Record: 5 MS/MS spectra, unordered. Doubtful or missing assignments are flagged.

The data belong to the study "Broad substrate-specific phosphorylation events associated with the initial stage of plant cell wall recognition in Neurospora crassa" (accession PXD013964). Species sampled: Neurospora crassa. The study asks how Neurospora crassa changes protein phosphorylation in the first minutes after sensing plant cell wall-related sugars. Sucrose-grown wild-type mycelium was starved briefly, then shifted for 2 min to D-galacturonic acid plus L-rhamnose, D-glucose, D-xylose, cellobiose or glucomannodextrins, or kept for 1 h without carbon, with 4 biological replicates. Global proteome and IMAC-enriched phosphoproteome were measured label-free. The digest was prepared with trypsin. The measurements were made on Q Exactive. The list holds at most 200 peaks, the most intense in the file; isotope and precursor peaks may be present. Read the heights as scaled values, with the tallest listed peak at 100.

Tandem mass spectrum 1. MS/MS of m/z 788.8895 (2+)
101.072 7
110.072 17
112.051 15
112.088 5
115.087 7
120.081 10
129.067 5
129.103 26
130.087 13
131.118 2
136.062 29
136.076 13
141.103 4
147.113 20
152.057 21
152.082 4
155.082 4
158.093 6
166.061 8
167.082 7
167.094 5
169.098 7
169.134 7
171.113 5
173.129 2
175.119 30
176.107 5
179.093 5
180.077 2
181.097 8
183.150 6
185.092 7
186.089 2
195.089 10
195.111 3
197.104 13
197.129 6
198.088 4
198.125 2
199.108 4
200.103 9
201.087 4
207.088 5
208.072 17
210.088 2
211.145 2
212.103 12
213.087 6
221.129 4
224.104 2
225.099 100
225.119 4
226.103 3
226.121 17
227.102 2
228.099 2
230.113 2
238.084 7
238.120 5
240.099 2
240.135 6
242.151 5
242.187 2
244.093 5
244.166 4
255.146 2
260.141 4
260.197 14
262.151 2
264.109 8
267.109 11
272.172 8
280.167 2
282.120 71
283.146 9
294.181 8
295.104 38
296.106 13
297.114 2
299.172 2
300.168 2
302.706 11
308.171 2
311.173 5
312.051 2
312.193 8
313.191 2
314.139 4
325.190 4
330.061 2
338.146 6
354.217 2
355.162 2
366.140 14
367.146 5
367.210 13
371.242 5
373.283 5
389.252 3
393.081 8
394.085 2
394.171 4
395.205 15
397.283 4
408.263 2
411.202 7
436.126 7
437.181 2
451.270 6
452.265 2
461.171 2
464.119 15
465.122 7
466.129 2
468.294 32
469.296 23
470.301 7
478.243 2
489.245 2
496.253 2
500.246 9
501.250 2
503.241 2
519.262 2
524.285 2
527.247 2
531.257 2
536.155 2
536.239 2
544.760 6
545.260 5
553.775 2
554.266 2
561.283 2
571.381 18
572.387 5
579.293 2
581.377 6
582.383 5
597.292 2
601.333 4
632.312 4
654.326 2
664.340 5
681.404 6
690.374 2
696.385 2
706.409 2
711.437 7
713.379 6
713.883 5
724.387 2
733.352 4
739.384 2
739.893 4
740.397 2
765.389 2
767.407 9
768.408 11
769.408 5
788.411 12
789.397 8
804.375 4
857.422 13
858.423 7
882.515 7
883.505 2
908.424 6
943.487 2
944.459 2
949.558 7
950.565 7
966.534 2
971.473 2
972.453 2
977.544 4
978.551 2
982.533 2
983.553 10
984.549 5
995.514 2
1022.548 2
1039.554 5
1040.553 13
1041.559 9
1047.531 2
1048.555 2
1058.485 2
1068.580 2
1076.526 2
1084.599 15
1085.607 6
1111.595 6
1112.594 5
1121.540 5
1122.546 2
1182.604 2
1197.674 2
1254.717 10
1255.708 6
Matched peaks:
147.113 → y1 +K
260.197 → y2 +I
373.283 → y3 +L
571.381 → y5 +PT
225.099 → b2 +SH
282.120 → b3 +G
395.205 → b4 +I
496.253 → b5 +T
654.326 → b7 +TG
129.103 → y1-H2O
130.087 → y1-NH3
242.187 → y2-H2O
711.437 → y7-H3PO4
882.515 → y9-H3PO4
983.553 → y10-H3PO4
1084.599 → y11-H3PO4
1197.674 → y12-H3PO4
1254.717 → y13-H3PO4
696.385 → y14-H3PO4^2+
207.088 → b2-H2O
264.109 → b3-H2O
478.243 → b5-H2O
579.293 → b6-H2O
411.202 → b9-H2O^2+
908.424 → b10-H3PO4
503.241 → b11-H3PO4^2+
197.104 → a2
367.210 → a4
294.181 → int(PTL-H2O)
308.171 → int(HGI)
312.193 → int(PTL)
110.072 → imm H
226.103 → b2 13C
572.387 → y5 13C
984.549 → y10-H3PO4 13C
1085.607 → y11-H3PO4 13C
Candidates:
1) SHGITTGNAS(ph)PTLIK (0.95)
Mods: phosphorylation on S10
Bond coverage: 9 of 14

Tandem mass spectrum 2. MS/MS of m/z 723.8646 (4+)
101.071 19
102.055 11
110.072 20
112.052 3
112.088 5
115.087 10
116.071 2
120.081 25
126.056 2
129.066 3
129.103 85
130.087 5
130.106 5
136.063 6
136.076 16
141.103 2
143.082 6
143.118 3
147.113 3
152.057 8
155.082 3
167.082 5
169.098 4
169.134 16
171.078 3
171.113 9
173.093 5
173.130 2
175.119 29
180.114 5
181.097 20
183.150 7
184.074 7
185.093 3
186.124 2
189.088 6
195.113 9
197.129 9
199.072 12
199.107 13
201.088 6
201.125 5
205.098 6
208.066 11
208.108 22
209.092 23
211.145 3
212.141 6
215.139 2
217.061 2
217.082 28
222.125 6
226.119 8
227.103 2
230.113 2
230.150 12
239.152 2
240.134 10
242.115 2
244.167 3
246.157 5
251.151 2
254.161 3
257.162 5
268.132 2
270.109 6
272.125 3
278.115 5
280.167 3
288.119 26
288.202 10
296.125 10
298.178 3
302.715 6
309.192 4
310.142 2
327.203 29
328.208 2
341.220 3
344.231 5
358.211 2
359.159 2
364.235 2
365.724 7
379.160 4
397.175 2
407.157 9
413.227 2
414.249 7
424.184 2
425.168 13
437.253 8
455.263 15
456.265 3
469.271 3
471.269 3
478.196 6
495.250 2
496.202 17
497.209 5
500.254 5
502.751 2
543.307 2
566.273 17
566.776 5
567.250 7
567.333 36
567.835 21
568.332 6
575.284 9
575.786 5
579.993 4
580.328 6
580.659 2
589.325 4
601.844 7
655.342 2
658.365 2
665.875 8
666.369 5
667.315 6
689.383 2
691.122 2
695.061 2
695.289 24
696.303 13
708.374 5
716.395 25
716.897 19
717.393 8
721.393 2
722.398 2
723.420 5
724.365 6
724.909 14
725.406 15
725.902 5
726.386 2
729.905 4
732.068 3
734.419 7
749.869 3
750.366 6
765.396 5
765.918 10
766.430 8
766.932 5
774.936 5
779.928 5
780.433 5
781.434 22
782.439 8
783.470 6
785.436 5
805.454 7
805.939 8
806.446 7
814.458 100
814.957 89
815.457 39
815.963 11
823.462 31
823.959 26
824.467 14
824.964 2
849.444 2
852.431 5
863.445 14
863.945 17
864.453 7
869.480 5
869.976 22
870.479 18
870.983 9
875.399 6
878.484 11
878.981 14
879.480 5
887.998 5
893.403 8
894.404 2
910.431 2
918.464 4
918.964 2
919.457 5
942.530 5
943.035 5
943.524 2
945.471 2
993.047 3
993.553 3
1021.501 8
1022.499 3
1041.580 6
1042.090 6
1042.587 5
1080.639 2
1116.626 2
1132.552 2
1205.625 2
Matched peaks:
175.119 → y1 +R
413.227 → y3 +HT
500.254 → y4 +S
781.434 → y7 +PAL
469.271 → y8^2+ +R
567.333 → y10^2+ +PV
863.445 → y15^2+
226.119 → b2 +QP
1116.626 → y10-NH3
601.844 → y11-H3PO4^2+
665.875 → y12-H3PO4^2+
716.395 → y13-H3PO4^2+
814.458 → y15-H3PO4^2+
878.484 → y16-H3PO4^2+
918.464 → y16-H2O^2+
942.530 → y17-H3PO4^2+
993.047 → y18-H3PO4^2+
1041.580 → y19-H3PO4^2+
208.108 → b2-H2O
209.092 → b2-NH3
296.125 → b3-NH3
424.184 → b4-H2O
425.168 → b4-NH3
496.202 → b5-NH3
893.403 → b9-H2O
1021.501 → b10-H2O
575.284 → b11-H2O^2+
101.071 → a1
270.109 → int(SEA-H2O)
272.125 → int(EAA)
280.167 → int(PVT-H2O)
288.119 → int(SEA)
298.178 → int(PVT)
309.192 → int(PTK-H2O)
327.203 → int(PTK)
358.211 → int(TKQ)
359.159 → int(SEAA)
455.263 → int(PTKQ)
102.055 → imm E
110.072 → imm H
112.088 → imm R-NH3
328.208 → int(PTK) 13C
456.265 → int(PTKQ) 13C
497.209 → b5-NH3 13C
567.835 → y10^2+ 13C
568.332 → y10^2+ 13C2
575.786 → b11-H2O^2+ 13C
716.897 → y13-H3PO4^2+ 13C
717.393 → y13-H3PO4^2+ 13C2
782.439 → y7 13C
814.957 → y15-H3PO4^2+ 13C
815.457 → y15-H3PO4^2+ 13C2
815.963 → y15-H3PO4^2+ 13C3
863.945 → y15^2+ 13C
864.453 → y15^2+ 13C2
878.981 → y16-H3PO4^2+ 13C
879.480 → y16-H3PO4^2+ 13C2
894.404 → b9-H2O 13C
918.964 → y16-H2O^2+ 13C
943.035 → y17-H3PO4^2+ 13C
993.553 → y18-H3PO4^2+ 13C
1022.499 → b10-H2O 13C
1042.090 → y19-H3PO4^2+ 13C
1042.587 → y19-H3PO4^2+ 13C2
Candidates:
1) QPSEAAEPTKQPVTQS(ph)PVRPALSHTR (0.98)
Mods: phosphorylation on S16
Bond coverage: 8 of 25

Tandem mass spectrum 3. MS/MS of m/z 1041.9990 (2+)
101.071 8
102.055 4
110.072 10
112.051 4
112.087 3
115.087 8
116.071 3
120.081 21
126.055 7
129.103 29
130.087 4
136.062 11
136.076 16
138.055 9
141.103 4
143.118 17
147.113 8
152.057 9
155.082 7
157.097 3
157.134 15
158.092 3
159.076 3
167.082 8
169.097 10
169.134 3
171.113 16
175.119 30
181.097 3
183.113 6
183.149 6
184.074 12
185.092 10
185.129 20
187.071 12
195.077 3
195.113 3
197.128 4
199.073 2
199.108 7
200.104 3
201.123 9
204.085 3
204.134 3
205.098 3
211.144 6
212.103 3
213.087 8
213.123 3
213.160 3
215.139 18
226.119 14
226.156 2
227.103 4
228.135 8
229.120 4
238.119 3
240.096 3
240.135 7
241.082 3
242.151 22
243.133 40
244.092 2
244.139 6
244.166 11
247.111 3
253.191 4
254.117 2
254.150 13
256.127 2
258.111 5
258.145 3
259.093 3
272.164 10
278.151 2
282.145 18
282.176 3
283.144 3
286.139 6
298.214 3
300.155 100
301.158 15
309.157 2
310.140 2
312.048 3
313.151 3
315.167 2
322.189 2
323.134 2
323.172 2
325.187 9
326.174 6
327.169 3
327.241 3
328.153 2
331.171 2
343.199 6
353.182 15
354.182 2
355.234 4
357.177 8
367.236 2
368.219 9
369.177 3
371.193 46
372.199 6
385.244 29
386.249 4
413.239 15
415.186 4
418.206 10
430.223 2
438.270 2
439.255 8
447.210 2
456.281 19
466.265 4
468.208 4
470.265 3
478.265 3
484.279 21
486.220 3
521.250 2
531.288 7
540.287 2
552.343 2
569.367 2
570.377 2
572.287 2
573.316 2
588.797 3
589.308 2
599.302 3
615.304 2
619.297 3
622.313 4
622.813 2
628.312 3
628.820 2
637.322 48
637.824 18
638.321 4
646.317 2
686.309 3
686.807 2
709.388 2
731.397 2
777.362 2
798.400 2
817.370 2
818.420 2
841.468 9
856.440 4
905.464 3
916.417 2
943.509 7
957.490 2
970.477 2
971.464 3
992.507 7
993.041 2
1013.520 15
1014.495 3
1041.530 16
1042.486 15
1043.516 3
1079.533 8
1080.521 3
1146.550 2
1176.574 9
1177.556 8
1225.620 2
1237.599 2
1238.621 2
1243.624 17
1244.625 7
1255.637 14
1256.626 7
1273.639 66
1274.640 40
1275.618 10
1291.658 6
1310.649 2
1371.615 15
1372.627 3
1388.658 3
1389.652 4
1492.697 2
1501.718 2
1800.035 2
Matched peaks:
175.119 → y1 +R
916.417 → y8
1371.615 → y13
686.309 → y13^2+
243.133 → b2 +IE
300.155 → b3 +G
413.239 → b4 +I
484.279 → b5 +A
158.092 → y1-NH3
244.139 → y2-H2O
331.171 → y3-H2O
418.206 → y4-H3PO4
531.288 → y5-H3PO4
731.397 → y7-H3PO4
905.464 → y9-H3PO4
992.507 → y10-H3PO4
1079.533 → y11-H3PO4
1176.574 → y12-H3PO4
588.797 → y12-H3PO4^2+
1273.639 → y13-H3PO4
637.322 → y13-H3PO4^2+
1388.658 → y14-H3PO4
282.145 → b3-H2O
466.265 → b5-H2O
215.139 → a2
385.244 → a4
456.281 → a5
242.151 → int(GIA)
298.214 → int(IAI)
310.140 → int(DPP)
355.234 → int(GIAI)
369.177 → int(PPSS)
371.193 → int(EGIA)
102.055 → imm E
112.087 → imm R-NH3
301.158 → b3 13C
372.199 → int(EGIA) 13C
386.249 → a4 13C
637.824 → y13-H3PO4^2+ 13C
638.321 → y13-H3PO4^2+ 13C2
686.807 → y13^2+ 13C
1274.640 → y13-H3PO4 13C
1372.627 → y13 13C
1389.652 → y14-H3PO4 13C
Candidates:
1) IEGIAIDPPSSSSSLLS(ph)SSR (0.35)
2) IEGIAIDPPSSSSSLLSSS(ph)R (0.35)
3) IEGIAIDPPSSSSSLLSS(ph)SR (0.25)

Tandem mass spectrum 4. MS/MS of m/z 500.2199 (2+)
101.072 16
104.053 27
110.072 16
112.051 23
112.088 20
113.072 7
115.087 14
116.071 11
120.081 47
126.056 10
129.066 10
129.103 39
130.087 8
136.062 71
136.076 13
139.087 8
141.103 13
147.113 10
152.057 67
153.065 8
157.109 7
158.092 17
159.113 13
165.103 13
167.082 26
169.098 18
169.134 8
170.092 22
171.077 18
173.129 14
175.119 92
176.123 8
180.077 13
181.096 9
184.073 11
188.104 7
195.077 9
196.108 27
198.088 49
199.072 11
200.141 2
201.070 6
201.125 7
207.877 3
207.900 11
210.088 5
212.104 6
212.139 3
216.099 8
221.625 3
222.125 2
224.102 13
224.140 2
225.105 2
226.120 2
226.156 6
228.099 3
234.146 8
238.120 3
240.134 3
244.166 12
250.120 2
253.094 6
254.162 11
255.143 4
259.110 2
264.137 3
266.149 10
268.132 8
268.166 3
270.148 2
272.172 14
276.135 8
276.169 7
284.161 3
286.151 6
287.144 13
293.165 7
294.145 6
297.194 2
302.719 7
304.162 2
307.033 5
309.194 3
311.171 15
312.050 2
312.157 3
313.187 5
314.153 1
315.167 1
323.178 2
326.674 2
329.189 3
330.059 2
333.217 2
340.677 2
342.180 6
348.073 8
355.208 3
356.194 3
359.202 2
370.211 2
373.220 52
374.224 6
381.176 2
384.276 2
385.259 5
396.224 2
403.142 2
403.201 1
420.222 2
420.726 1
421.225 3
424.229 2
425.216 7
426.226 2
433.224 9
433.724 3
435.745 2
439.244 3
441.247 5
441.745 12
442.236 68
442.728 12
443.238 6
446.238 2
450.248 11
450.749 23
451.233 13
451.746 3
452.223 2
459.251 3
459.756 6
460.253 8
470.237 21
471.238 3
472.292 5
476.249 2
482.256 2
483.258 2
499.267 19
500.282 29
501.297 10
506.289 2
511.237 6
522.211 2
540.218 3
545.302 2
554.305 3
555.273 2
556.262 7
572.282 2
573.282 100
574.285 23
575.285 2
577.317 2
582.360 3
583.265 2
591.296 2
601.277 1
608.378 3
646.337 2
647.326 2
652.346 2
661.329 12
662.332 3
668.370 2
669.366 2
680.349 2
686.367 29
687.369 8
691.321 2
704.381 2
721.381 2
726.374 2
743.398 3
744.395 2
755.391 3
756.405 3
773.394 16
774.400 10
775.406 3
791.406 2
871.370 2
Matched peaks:
175.119 → y1 +R
276.169 → y2 +T
373.220 → y3 +P
540.218 → y4 +S(ph)
871.370 → y7 +SIM
216.099 → b2 +QS
157.109 → y1-H2O
158.092 → y1-NH3
355.208 → y3-H2O
356.194 → y3-NH3
522.211 → y4-H2O
221.625 → y4-H3PO4^2+
573.282 → y5-H3PO4
287.144 → y5-H3PO4^2+
686.367 → y6-H3PO4
773.394 → y7-H3PO4
198.088 → b2-H2O
199.072 → b2-NH3
311.171 → b3-H2O
312.157 → b3-NH3
101.072 → a1
188.104 → a2
451.233 → precursor-H3PO4^2+
104.053 → imm M
112.088 → imm R-NH3
176.123 → y1 13C
374.224 → y3 13C
574.285 → y5-H3PO4 13C
575.285 → y5-H3PO4 13C2
687.369 → y6-H3PO4 13C
774.400 → y7-H3PO4 13C
775.406 → y7-H3PO4 13C2
Candidates:
1) QSIMS(ph)PTR (0.99)
Mods: phosphorylation on S5
Bond coverage: 6 of 7

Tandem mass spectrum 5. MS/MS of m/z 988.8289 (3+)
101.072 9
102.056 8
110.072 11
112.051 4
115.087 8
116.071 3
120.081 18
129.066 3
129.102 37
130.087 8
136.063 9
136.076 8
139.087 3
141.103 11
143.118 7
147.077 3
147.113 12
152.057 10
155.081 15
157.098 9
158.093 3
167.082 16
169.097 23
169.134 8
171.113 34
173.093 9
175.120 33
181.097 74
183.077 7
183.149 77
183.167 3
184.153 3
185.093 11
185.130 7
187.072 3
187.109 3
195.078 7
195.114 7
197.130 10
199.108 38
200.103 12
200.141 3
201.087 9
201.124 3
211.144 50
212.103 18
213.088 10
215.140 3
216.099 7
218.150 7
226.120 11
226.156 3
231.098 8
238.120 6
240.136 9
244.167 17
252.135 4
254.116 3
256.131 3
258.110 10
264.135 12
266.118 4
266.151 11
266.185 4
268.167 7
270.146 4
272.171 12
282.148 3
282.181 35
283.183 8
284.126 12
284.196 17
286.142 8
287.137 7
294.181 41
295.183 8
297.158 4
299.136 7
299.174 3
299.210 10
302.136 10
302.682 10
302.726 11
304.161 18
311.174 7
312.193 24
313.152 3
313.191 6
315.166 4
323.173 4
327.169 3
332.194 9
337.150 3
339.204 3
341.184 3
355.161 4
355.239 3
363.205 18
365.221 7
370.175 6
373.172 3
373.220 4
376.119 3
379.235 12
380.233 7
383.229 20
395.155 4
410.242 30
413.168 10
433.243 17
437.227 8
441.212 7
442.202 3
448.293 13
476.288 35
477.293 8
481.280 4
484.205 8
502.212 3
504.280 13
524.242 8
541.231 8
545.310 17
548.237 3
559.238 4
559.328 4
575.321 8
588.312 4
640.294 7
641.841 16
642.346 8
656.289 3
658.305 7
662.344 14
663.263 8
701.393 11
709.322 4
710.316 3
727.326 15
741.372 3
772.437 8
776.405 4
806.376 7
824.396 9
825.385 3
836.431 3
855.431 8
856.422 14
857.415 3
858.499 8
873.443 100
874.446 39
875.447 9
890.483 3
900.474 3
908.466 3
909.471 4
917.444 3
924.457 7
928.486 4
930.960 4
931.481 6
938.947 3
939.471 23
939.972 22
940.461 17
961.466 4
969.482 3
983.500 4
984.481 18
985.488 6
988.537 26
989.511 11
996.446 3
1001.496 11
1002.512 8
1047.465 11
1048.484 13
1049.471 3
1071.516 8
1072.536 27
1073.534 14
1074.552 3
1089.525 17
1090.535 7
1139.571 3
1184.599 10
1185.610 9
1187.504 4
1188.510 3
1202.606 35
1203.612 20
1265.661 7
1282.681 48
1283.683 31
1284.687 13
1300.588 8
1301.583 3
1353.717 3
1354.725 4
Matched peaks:
147.113 → y1 +K
218.150 → y2 +A
332.194 → y3 +N
433.243 → y4 +T
504.280 → y5 +A
575.321 → y6 +A
662.344 → y7 +S
873.443 → y9 +PN
437.227 → y9^2+
1001.496 → y10 +Q
1072.536 → y11 +A
1282.681 → y13 +PI
641.841 → y13^2+
1353.717 → y14 +A
201.087 → b2 +EA
302.136 → b3 +T
502.212 → b5 +EA
559.238 → b6 +G
658.305 → b7 +V
1187.504 → b12
1300.588 → b13 +L
129.102 → y1-H2O
130.087 → y1-NH3
200.141 → y2-H2O
201.124 → y2-NH3
315.166 → y3-NH3
855.431 → y9-H2O
856.422 → y9-NH3
983.500 → y10-H2O
984.481 → y10-NH3
1265.661 → y13-NH3
183.077 → b2-H2O
284.126 → b3-H2O
413.168 → b4-H2O
484.205 → b5-H2O
541.231 → b6-H2O
640.294 → b7-H2O
727.326 → b8-H3PO4
1089.525 → b12-H3PO4
1202.606 → b13-H3PO4
102.056 → a1
173.093 → a2
258.110 → int(EAG)
266.151 → int(PPA)
282.181 → int(PAL)
287.137 → int(ATN)
294.181 → int(LPT-H2O)
297.158 → int(AQP)
299.136 → int(PNS)
312.193 → int(LPT)
363.205 → int(PPPA)
370.175 → int(PNSA)
373.172 → int(ATEA)
379.235 → int(PPAL)
383.229 → int(ALPT)
410.242 → int(PIAQ)
441.212 → int(PNSAA)
476.288 → int(PPPAL)
101.072 → imm Q
283.183 → int(PAL) 13C
295.183 → int(LPT-H2O) 13C
477.293 → int(PPPAL) 13C
642.346 → y13^2+ 13C
874.446 → y9 13C
875.447 → y9 13C2
985.488 → y10-NH3 13C
1073.534 → y11 13C
1090.535 → b12-H3PO4 13C
1188.510 → b12 13C
1203.612 → b13-H3PO4 13C
1283.683 → y13 13C
1284.687 → y13 13C2
1301.583 → b13 13C
1354.725 → y14 13C
Candidates:
1) EATEAGVS(ph)PPPALPTLAPIAQPNSAATNAK (0.95)
Mods: phosphorylation on S8
Bond coverage: 19 of 29